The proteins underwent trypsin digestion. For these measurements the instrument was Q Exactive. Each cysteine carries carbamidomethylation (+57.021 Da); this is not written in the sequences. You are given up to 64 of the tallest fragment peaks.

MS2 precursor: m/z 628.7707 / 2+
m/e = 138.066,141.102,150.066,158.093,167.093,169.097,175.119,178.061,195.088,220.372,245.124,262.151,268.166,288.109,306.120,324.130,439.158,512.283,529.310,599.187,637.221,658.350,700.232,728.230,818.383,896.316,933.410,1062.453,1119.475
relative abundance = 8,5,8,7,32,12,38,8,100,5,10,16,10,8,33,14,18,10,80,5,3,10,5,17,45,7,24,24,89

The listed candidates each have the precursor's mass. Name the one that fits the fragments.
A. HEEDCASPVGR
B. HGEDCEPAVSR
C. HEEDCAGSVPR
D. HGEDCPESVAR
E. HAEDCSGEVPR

Candidate B, HGEDCEPAVSR.

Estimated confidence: 99%
Annotated peaks: [(141.102, "PA-CO internal"), (158.093, "y1-NH3+"), (167.093, "a2+"), (169.097, "PA internal"), (175.119, "y1+"), (195.088, "b2+"), (245.124, "y2-NH3+"), (262.151, "y2+"), (268.166, "PAV internal"), (306.120, "b3-H2O+"), (324.130, "b3+"), (439.158, "b4+"), (512.283, "y5-NH3+"), (529.310, "y5+"), (599.187, "b5+"), (658.350, "y6+"), (700.232, "a6+"), (728.230, "b6+"), (818.383, "y7+"), (896.316, "b8+"), (933.410, "y8+"), (1062.453, "y9+"), (1119.475, "y10+")]